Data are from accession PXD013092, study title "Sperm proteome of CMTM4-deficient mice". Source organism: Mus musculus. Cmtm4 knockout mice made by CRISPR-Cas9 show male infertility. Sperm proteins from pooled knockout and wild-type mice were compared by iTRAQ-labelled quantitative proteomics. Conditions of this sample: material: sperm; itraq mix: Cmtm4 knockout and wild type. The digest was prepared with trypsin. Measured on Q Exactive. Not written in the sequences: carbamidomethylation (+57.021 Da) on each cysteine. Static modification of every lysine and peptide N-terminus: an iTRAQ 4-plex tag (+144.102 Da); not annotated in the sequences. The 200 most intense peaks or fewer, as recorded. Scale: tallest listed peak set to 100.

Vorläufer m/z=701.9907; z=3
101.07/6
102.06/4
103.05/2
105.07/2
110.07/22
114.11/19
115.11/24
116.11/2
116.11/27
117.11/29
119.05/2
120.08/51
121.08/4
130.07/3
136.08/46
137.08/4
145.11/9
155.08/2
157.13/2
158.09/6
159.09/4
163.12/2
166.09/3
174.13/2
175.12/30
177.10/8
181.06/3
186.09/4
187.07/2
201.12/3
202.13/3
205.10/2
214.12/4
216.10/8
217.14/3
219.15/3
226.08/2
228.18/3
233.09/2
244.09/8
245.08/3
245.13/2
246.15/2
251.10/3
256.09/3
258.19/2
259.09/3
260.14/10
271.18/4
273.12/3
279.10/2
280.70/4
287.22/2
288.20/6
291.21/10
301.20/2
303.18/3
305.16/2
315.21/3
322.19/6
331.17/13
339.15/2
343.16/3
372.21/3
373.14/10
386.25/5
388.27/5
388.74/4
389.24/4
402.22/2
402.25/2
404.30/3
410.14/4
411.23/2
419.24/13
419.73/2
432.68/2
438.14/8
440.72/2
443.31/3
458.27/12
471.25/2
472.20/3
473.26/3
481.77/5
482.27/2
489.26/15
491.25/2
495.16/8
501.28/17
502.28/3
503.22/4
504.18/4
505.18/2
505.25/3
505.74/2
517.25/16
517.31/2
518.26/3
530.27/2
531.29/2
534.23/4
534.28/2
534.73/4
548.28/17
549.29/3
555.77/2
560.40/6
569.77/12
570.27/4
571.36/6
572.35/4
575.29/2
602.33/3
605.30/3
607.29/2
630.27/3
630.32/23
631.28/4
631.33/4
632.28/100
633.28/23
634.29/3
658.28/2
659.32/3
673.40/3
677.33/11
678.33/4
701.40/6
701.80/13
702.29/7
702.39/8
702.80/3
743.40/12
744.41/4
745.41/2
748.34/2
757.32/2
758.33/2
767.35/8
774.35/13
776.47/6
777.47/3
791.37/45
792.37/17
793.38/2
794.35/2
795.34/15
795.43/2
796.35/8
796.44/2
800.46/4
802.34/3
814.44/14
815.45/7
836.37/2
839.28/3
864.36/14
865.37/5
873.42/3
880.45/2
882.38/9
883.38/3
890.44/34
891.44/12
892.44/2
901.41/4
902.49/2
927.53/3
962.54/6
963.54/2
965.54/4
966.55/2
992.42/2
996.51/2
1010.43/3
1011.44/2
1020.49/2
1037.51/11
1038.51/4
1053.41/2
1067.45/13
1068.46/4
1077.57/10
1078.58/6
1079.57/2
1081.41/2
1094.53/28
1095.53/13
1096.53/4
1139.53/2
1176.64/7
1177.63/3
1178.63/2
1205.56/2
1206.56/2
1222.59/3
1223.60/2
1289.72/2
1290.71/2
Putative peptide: DAWDYSQGFVNEEMIR
Confidence: confident
Modifications: only the fixed ones
Chemical formula: C90[13C]3H134N23[15N]O30S
Monoisotopic mass: 2102.9489 Da
Protein: NADH-cytochrome b5 reductase 3 (Cyb5r3, Q9DCN2)
Observed mass: 2102.950 Da
Cleavage: one end was not made by the enzyme
Peak assignments:
* 101.07 = Imm-Q
* 102.06 = Imm-E
* 114.11 = reporter
* 115.11 = reporter
* 116.11 = reporter
* 116.11 = reporter
* 117.11 = reporter
* 120.08 = Imm-F
* 121.08 = Imm-F 13C
* 136.08 = Imm-Y
* 137.08 = Imm-Y 13C
* 145.11 = intact tag
* 158.09 = y1-17
* 159.09 = Imm-W
* 175.12 = y1
* 177.10 = GF-28 internal
* 186.09 = QG internal
* 205.10 = GF internal
* 214.12 = VN internal
* 216.10 = SQ internal
* 217.14 = MI-28 internal
* 226.08 = NE-18 internal
* 233.09 = YS-18 internal
* 244.09 = NE internal
* 245.13 = MI internal
* 251.10 = YS internal
* 259.09 = EE internal
* 260.14 = b1
* 271.18 = y2-17
* 273.12 = SQG internal
* 279.10 = DY internal
* 288.20 = y2
* 303.18 = a2
* 331.17 = b2
* 343.16 = VNE internal
* 373.14 = NEE internal
* 402.22 = y3-17
* 419.24 = y3
* 472.20 = VNEE internal
* 489.26 = a3
* 503.22 = EEMI internal
* 504.18 = NEEM internal
* 505.18 = NEEM internal 13C
* 517.25 = b3
* 518.26 = b3 13C
* 530.27 = y4-18
* 548.28 = y4
* 549.29 = y4 13C
* 632.28 = b4
* 633.28 = b4 13C
* 634.29 = b4 13C2
* 659.32 = y5-18
* 677.33 = y5
* 678.33 = y5 13C
* 767.35 = a5
* 774.35 = y6-17
* 791.37 = y6
* 792.37 = y6 13C
* 793.38 = y6 13C2
* 795.34 = b5
* 796.35 = b5 13C
* 864.36 = b6-18
* 865.37 = b6-18 13C
* 873.42 = y7-17
* 882.38 = b6
* 883.38 = b6 13C
* 890.44 = y7
* 891.44 = y7 13C
* 892.44 = y7 13C2
* 992.42 = b7-18
* 1010.43 = b7
* 1011.44 = b7 13C
* 1020.49 = y8-17
* 1037.51 = y8
* 1038.51 = y8 13C
* 1067.45 = b8
* 1068.46 = b8 13C
* 1094.53 = y9
* 1095.53 = y9 13C
* 1096.53 = y9 13C2
* 1205.56 = y10-17
* 1206.56 = y10-17 13C
* 1222.59 = y10
* 1223.60 = y10 13C